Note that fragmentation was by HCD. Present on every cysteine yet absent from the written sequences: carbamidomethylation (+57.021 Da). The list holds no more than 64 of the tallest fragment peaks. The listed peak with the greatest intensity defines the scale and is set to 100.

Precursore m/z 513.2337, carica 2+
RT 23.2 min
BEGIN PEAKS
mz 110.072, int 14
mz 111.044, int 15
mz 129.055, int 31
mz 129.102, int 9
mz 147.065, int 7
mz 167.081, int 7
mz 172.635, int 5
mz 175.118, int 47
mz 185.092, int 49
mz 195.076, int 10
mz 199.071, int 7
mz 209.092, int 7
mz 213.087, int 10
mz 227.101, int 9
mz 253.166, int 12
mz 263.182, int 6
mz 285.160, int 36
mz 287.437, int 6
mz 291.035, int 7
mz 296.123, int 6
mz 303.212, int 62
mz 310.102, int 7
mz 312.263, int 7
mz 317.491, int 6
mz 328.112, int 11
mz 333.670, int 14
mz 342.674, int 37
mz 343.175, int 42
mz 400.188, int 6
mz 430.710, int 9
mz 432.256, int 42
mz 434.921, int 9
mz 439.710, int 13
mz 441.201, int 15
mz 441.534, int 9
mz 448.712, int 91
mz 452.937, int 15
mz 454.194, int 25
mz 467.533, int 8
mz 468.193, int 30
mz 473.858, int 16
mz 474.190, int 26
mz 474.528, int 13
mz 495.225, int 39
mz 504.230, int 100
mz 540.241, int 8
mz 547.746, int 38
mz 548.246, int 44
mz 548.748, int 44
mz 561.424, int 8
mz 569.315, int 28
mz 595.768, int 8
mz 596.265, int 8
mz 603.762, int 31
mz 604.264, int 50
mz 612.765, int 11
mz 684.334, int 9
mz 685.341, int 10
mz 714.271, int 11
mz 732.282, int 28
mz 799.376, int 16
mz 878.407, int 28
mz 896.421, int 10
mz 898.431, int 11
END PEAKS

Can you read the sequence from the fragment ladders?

Neutral precursor mass: 1024.453 Da, from m/z 513.2337 at charge 2+.

The y series goes from the C-terminus, and its starting value is water plus a proton (19.018):
y1 175.118: +156.100 = R
y2 303.212: +128.094 = K
y3 432.256: +129.044 = E
y4 569.315: +137.059 = H
y5 684.334: +115.019 = D
y6 799.376: +115.042 = D
y7 896.421: +97.045 = P
Step from the last y ion to MH+: 129.04 = E

The match is the peptide EPDDHEKR. Its calculated mass is 1024.457 Da.

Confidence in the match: 0.99
Labelled peaks: {"110.07": "imm(H)", "175.12": "y1+", "185.09": "int PD-CO", "209.09": "b2-H2O+", "213.09": "int PD", "227.10": "b2+", "285.16": "y4++", "303.21": "y2+", "328.11": "int PDD", "333.67": "y5-H2O++", "342.67": "y5++", "400.19": "y6++", "432.26": "y3+", "439.71": "y7-H2O++", "448.71": "y7++", "504.23": "parent-H2O++", "569.32": "y4+", "684.33": "y5+", "799.38": "y6+", "878.41": "y7-H2O+", "896.42": "y7+"}